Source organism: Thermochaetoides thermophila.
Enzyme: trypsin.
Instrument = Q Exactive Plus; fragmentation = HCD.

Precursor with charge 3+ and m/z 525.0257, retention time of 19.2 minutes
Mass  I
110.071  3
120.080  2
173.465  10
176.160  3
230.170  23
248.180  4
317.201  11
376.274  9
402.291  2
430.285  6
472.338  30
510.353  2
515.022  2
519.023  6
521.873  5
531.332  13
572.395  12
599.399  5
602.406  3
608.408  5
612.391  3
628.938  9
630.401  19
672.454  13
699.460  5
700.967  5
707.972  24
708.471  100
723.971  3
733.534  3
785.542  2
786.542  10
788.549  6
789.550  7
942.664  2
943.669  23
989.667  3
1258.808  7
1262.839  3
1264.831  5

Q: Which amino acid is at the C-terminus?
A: Lysine [K].

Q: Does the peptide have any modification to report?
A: Yes, this peptide carries a TMT 6/10/11-plex tag on the N-terminus, a TMT 6/10/11-plex tag on K7 and a TMT 6/10/11-plex tag on K8.

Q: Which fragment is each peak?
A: y4^2 at 472.338, y4 at 943.669, tag ion at 230.170, b4 at 630.401, b3 at 531.332, y6^2 at 572.395, b1 at 317.201, y1 at 376.274, y7^2 at 628.938, precursor-H2O^3 at 519.023, b2 at 430.285, y5^2 at 521.873, b7^2 at 599.399, b4-H2O at 612.391, y2 at 733.534, a4 at 602.406, a2 at 402.291

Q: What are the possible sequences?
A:
#1 [TMT6plex]-SITVPLK[TMT6plex]K[TMT6plex], high, 99%

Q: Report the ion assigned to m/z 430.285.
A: Assignment for m/z 430.285: b2, i.e. the first 2 residues (SI), charge 1+.

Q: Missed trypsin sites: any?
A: 1 missed, following K7.

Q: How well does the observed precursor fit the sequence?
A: The theoretical value, m/z 525.0267, yields a relative error of -1.9 ppm.

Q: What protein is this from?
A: Glucoamylase (CTHT_0002240, G0RZA2, Chaetomium thermophilum), residues 615 to 622.